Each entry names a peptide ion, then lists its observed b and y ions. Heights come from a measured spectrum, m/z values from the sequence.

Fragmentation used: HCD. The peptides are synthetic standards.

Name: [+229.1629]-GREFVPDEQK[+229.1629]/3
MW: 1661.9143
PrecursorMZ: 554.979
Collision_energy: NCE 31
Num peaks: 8
376.276 12 y1
409.740 25 b5^2
423.232 38 y5^2
504.334 12 y2
515.780 100 b7^2
580.301 12 b8^2
633.377 50 y3
845.457 38 y5

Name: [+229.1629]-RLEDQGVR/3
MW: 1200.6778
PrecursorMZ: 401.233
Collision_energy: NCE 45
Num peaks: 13
175.119 100 y1
193.639 19 b1^2
274.187 6 y2
314.703 13 b3^2
331.209 18 y3
372.216 53 b4^2
386.271 4 b1
436.245 5 b5^2
459.267 18 y4
574.294 5 y5
703.337 5 y6
743.425 6 b4
816.421 4 y7

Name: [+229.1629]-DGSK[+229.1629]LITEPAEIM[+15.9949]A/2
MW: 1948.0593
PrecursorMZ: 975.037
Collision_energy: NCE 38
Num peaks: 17
237.090 20 y2
345.197 100 b1
350.174 4 y3
402.219 2 b2
489.251 2 b3
587.366 14 b7^2
647.307 2 y6
651.887 38 b8^2
700.414 16 b9^2
735.932 16 b10^2
800.453 16 b11^2
846.509 9 b4
856.995 2 b12^2
959.593 14 b5
1072.677 6 b6
1173.724 2 b7
1302.767 5 b8